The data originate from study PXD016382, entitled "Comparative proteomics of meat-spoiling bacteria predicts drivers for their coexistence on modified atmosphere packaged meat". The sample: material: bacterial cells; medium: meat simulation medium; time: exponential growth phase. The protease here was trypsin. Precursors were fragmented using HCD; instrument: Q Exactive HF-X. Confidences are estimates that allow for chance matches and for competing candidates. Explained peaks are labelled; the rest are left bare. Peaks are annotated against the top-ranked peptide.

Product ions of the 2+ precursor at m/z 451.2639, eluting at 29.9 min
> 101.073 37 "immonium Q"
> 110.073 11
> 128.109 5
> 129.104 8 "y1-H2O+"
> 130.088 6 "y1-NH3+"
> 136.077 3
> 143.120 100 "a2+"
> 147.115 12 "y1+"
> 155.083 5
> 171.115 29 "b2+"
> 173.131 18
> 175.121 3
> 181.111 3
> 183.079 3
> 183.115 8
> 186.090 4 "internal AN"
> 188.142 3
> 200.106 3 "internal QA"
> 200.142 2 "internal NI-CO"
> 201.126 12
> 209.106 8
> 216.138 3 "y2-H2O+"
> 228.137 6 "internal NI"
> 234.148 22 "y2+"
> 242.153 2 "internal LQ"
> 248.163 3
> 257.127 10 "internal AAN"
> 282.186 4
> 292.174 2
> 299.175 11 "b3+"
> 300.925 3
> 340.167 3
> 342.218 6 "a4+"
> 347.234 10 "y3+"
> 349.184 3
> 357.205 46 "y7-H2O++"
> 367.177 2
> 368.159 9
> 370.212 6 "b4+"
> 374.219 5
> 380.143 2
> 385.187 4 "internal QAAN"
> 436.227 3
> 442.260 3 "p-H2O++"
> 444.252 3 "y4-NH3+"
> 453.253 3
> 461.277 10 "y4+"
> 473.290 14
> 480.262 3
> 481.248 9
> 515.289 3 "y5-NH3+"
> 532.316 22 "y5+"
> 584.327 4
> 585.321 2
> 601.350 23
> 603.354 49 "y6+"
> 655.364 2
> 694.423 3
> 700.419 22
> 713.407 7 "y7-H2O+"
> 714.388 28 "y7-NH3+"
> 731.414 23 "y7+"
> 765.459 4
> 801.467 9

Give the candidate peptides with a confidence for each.
1. GLQAANISK (prob. 0.99)
Another precursor seems to contribute: VTVQVQAR (2+), giving y1+ 175.121, b2+ 201.126, y3+ 374.219, y4+ 473.290, y5+ 601.350, y6+ 700.419, y7+ 801.467